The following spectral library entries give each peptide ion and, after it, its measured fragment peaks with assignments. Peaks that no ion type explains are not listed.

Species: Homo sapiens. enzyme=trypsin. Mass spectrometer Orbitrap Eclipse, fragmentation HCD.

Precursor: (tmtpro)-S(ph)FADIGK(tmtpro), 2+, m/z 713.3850
305.214, 14 = cleaved tag
451.319, 14 = y1
508.341, 41 = y2
521.303, 14 = b2-H3PO4
592.341, 9 = b3-H3PO4
621.424, 36 = y3
664.396, 100 = prec-H3PO4++
707.367, 53 = b4-H3PO4
736.451, 14 = y4
805.343, 5 = b4
807.488, 10 = y5
820.451, 15 = b5-H3PO4
877.471, 7 = b6-H3PO4
954.555, 8 = y6
Chance of being right: 99%

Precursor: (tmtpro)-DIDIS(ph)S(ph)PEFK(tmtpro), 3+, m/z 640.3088
120.080, 8 = Imm-F
199.107, 10 = PE-CO internal
227.102, 11 = PE internal
305.213, 10 = cleaved tag
420.240, 33 = b1
451.319, 83 = y1
533.324, 20 = b2
598.387, 76 = y2
648.350, 100 = b3
709.418, 16 = y3-H2O
727.430, 24 = y3
761.434, 25 = b4
824.482, 9 = y4
Chance of being right: 99%